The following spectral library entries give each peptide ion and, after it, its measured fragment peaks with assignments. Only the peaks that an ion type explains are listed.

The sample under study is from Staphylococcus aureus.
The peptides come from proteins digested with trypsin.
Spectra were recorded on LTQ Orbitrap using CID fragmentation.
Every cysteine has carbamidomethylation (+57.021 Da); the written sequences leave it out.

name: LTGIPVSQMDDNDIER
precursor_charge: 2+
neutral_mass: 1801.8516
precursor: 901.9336
moz: [304.1611,357.2495,385.2441,417.2458,563.3588,581.3649,646.3154,700.8090,709.8146,743.3319,761.3425,766.3557,794.8676,796.4565,845.3895,876.3696,892.9286,927.4979,1007.4099,1042.5212,1118.4420,1135.4678,1157.5527,1222.5021,1321.5674,1386.6112,1400.6216,1401.5979,1418.6226,1499.7042,1628.7426]
I: [11,83,43,18,11,27,48,26,754,11,44,16,38,19,15,63,83,13,95,25,19,41,31,236,21,14,11,24,1000,14,16]
assignment: ["y2","a4","b4","y3","b6-H2O","b6","y5","y12-H2O^2+","y12^2+","y6-H2O","y6","y13^2+","y14^2+","b8","y15^2+","y7","precursor-H2O^2+","b9","y8","b10","y9-NH3","y9","b11","y10","y11","b13","y12-H2O","y12-NH3","y12","b14","b15"]
Confidence in the match: 0.99

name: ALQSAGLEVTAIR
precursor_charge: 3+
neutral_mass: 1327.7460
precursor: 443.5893
moz: [280.1819,288.2030,313.1869,344.7038,359.2405,460.2885,559.3566,563.8147,572.8203,641.3636,688.3989,770.4047,869.4749]
I: [301,270,105,98,518,1000,476,296,279,98,99,491,123]
assignment: ["y5^2+","y2","b3","y6^2+","y3","y4","y5","y11-H2O^2+","y11^2+","b7","y6","b8","b9"]
Confidence in the match: 0.99

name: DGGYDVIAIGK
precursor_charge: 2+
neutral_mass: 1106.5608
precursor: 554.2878
moz: [204.1344,230.0775,317.2188,365.1461,388.2559,393.1411,501.3402,508.1680,589.2250,600.4086,607.2362,702.3107,715.4354,720.3206,773.3439,791.3575,878.5006,886.4305,904.4413,935.5198]
I: [351,44,97,92,187,157,189,63,47,91,136,29,465,134,39,146,75,124,1000,71]
assignment: ["y2","b3","y3","a4","y4","b4","y5","b5","b6-H2O","y6","b6","b7-H2O","y7","b7","b8-H2O","b8","y8","b9-H2O","b9","y9"]
Confidence in the match: 0.99

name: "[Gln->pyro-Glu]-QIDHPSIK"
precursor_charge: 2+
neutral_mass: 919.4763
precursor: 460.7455
moz: [147.1125,291.1740,347.2296,348.6882,426.2717,444.2820,449.2147,451.7411,477.2096,581.3404,643.2838,661.2971,746.3846,756.3683,774.3788]
I: [33,141,42,60,73,1000,421,444,535,55,46,31,54,167,160]
assignment: ["y1","y5^2+","y3","y6^2+","y4-H2O","y4","a4","precursor-H2O^2+","b4","y5","b6-H2O","b6","a7","b7-H2O","b7"]
Confidence in the match: 0.99

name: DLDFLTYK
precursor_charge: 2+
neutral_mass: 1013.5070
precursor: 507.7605
moz: [201.1233,229.1182,310.1765,344.1454,411.2238,450.2483,491.2127,498.7549,524.3069,604.2966,671.3738,705.3480,786.4031]
I: [224,206,34,111,78,27,40,159,72,49,187,26,1000]
assignment: ["a2","b2","y2","b3","y3","y7^2+","b4","precursor-H2O^2+","y4","b5","y5","b6","y6"]
Confidence in the match: 0.99

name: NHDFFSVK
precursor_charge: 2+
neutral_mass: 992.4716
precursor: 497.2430
moz: [235.0822,246.1814,252.1090,333.2133,367.1358,440.2215,488.2377,488.7301,514.2063,627.3499,661.2753,742.3772,748.3043,829.3621,847.3729]
I: [67,12,129,13,29,176,100,1000,17,70,15,297,18,53,37]
assignment: ["b2-NH3","y2","b2","y3","b3","y7^2+","precursor-H2O^2+","precursor-NH3^2+","b4","y5","b5","y6","b6","b7-H2O","b7"]
Confidence in the match: 0.99